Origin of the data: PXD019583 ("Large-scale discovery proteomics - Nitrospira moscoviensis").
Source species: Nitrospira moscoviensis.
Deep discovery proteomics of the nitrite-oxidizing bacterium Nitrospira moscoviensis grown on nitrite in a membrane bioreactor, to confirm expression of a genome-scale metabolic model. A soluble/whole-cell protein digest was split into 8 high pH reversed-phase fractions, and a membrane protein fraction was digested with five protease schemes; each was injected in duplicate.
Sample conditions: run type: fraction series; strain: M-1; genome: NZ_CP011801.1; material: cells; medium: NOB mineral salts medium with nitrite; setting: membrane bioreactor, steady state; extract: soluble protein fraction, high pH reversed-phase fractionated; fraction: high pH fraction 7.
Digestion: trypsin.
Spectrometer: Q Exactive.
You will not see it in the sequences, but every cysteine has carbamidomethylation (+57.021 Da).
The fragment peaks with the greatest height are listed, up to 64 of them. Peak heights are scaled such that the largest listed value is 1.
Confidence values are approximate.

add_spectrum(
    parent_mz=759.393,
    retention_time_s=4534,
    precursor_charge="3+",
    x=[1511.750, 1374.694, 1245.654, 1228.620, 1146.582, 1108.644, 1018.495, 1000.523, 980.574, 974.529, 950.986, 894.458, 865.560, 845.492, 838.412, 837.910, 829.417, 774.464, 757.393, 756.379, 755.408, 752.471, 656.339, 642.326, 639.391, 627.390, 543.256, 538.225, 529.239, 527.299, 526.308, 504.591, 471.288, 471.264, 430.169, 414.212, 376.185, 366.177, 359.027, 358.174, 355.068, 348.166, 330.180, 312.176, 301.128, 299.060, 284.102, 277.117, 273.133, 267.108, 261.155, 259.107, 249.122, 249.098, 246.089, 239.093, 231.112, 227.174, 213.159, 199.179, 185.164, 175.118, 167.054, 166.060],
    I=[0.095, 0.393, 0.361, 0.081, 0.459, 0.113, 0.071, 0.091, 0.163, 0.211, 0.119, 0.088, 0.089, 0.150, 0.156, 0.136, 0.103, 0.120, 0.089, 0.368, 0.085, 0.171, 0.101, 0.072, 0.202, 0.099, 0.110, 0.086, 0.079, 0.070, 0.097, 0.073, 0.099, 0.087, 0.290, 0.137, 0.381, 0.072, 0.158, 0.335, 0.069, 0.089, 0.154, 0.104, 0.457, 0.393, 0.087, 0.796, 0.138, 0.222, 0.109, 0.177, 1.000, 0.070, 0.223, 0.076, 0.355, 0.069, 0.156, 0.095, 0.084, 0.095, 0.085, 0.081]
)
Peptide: EFVLIYHEVGDEAFRPLNK (0.99)
PTMs: none; Molecular formula: C106H158N26O30; Calculated mass: 2275.1637 Da; Share of listed intensity explained: 70%; Species: Nitrospira moscoviensis
Labelled peaks: a2 at 249.122; b2 at 277.117; y10 at 1146.582; int YH at 301.128; y12 at 1374.694; b3 at 376.185; y13^2 at 756.379; y11 at 1245.654; b3-H2O at 358.174; int YHE at 430.169; int HE at 267.108; y8 at 974.529; b2-H2O at 259.107; y14^2+i at 838.412; int VL at 213.159; y7 at 845.492; int YH-CO at 273.133; int IYH at 414.212; y14^2 at 837.910; y6 at 774.464; y16^2 at 950.986; int IYHE at 543.256; y2 at 261.155; y4 at 471.288; y5 at 627.390; y13 at 1511.750; int LI-CO at 199.179; y17^2 at 1000.523; int HEV-H2O at 348.166; y15^2 at 894.458; b4-H2O at 471.264; int VL-CO at 185.164; y11-NH3 at 1228.620; int YHEV at 529.239; int HEV at 366.177; int HE-H2O at 249.098; int LI at 227.174